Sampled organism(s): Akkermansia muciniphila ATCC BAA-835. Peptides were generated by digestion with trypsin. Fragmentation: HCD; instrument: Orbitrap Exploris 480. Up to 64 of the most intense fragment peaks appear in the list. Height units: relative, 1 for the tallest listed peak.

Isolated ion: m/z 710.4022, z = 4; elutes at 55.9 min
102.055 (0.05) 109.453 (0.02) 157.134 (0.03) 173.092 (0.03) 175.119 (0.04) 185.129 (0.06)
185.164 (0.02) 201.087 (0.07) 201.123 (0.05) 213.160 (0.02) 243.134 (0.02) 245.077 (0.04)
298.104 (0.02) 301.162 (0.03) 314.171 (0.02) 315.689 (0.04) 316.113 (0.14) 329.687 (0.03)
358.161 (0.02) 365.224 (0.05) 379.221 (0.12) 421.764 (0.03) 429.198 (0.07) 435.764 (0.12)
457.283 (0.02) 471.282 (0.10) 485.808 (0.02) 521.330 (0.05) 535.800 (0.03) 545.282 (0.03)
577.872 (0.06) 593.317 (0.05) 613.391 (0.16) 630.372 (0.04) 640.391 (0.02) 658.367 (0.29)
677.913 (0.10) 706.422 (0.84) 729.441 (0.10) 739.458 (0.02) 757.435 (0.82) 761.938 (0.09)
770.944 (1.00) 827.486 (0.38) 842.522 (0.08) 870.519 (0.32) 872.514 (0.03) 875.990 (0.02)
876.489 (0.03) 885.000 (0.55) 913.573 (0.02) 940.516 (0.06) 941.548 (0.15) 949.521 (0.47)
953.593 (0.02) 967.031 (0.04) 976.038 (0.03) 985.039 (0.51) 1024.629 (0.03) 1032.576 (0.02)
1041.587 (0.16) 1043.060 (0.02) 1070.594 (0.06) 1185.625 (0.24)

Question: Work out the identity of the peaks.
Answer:
- y1, 175.119
- y8^2, 485.808
- y9^2, 521.330
- y10^2, 577.872
- y11^2, 613.391
- y12^2, 677.913
- y13^2, 706.422
- y14^2, 770.944
- y15^2, 827.486
- y16^2, 885.000
- y17^2, 949.521
- y18^2, 985.039
- y19^2, 1041.587
- b3, 301.162
- b5, 545.282
- b6, 658.367
- b6^2, 329.687
- b7, 757.435
- b7^2, 379.221
- b8, 870.519
- b8^2, 435.764
- b9, 941.548
- b9^2, 471.282
- b10, 1070.594
- b10^2, 535.800
- b11, 1185.625
- b11^2, 593.317
- y5-NH3, 640.391
- y6-NH3, 739.458
- y8-NH3, 953.593
- y9-NH3, 1024.629
- y14-H2O^2, 761.938
- y16-H2O^2, 875.990
- y16-NH3^2, 876.489
- y17-H2O^2, 940.516
- y18-H2O^2, 976.038
- y19-H2O^2, 1032.576
- a6, 630.372
- a7, 729.441
- a8, 842.522
- int. IA-CO, 157.134
- int. AT, 173.092
- int. IA, 185.129
- int. LV-CO, 185.164
- int. AE, 201.087
- int. LV, 213.160
- int. IE, 243.134
- int. ED, 245.077
- int. AED-H2O, 298.104
- int. IAE, 314.171
- int. AED, 316.113
- int. EDI, 358.161
- int. IAED, 429.198
- int. PFLV, 457.283
- Imm-E, 102.055

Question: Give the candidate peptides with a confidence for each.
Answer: SGRPFLVIAEDIEGEALATLVVNRLR
Posterior probability: 99%